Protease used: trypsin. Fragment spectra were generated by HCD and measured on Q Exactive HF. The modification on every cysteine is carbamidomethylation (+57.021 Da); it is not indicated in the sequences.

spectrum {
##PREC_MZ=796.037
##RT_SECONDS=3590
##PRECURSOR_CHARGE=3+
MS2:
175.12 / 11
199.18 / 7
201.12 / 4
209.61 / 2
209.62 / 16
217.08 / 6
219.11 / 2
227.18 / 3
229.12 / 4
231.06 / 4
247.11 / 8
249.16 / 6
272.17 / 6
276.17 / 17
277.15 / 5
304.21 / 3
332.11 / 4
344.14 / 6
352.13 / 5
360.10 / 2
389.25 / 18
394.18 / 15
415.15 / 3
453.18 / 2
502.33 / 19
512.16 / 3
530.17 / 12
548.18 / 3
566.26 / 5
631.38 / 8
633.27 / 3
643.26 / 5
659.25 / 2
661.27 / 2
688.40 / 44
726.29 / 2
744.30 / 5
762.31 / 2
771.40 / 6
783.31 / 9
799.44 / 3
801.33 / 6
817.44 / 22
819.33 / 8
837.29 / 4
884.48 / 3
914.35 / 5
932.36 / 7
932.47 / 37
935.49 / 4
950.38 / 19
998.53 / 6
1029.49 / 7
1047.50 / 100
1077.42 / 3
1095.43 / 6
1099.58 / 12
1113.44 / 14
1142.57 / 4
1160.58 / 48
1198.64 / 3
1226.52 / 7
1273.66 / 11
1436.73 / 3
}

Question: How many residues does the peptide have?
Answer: 21 amino acid residues.

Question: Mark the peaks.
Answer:
- 175.12: y1
- 276.17: y2
- 389.25: y3
- 502.33: y4
- 631.38: y5
- 688.40: y6
- 817.44: y7
- 932.47: y8
- 1047.50: y9
- 1160.58: y10
- 1273.66: y11
- 1436.73: y12
- 217.08: b2
- 548.18: b5
- 661.27: b6
- 762.31: b7
- 819.33: b8
- 950.38: b9
- 1113.44: b10
- 1226.52: b11
- 799.44: y7-18
- 1029.49: y9-18
- 1142.57: y10-18
- 415.15: b4-18
- 530.17: b5-18
- 643.26: b6-18
- 744.30: b7-18
- 801.33: b8-18
- 932.36: b9-18
- 1095.43: b10-18
- 633.27: a6
- 199.18: LI-28 internal
- 201.12: DI-28 internal
- 227.18: LI internal
- 229.12: DI internal
- 231.06: DD internal
- 249.16: YL-28 internal
- 277.15: YL internal
- 332.11: TDD internal
- 344.14: DDI internal
- 352.13: GMY internal
- 360.10: DDE internal
- 453.18: TGMY internal

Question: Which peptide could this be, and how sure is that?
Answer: ESTDDITGMYLIDDEGEIITR (near certain)

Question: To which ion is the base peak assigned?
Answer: The m/z 1047.50 peak is y9, meaning the last 9 residues (DDEGEIITR), charge 1+.

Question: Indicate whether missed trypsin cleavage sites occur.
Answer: No.